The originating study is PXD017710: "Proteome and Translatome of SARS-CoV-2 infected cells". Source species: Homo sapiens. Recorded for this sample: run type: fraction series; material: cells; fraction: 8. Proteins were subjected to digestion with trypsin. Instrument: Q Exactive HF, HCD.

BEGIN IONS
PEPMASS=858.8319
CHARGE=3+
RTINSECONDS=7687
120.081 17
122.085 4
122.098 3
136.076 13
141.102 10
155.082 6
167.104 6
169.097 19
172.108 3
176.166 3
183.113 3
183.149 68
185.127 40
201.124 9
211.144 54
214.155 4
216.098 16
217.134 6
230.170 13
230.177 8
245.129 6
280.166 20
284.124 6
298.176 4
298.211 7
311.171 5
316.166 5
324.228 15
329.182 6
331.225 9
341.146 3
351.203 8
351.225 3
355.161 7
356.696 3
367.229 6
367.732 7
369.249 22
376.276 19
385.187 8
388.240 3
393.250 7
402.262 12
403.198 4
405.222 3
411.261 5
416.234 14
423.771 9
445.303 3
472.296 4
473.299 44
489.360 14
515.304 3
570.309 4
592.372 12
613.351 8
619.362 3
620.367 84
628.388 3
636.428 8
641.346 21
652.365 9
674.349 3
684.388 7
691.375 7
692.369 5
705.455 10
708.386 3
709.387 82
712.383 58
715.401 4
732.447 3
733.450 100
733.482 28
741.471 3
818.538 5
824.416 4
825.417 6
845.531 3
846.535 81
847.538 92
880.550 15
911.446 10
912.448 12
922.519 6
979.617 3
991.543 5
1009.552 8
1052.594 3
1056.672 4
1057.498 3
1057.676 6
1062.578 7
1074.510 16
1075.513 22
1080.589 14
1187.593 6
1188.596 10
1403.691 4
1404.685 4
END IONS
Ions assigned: y1 = 376.276, y2 = 489.360, y3 = 636.428, y4 = 733.482, y5 = 880.550, y6 = 979.617, b2 = 416.234, b4 = 570.309, b5 = 641.346, b6 = 712.383, b8 = 922.519, b9 = 1009.552, b10 = 1080.589, b9-H2O = 991.543, b10-H2O = 1062.578, a2 = 388.240, a5 = 613.351, a6 = 684.388, a10 = 1052.594, F immonium = 120.081, intact tag = 230.170
Shortlist:
1. [+229.1629]-GEPGAAPLSAPAFSLVFPFLK[+229.1629] (99%)
Explained intensity: 19%
Bond coverage: 13 of 20
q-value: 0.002
Protein match: Stalled ribosome sensor GCN1 (GCN1, Q92616)
Residues: 966-986
Residues whose order the peaks leave open: G1-E2, P3-G4, P7-L8, P11-L15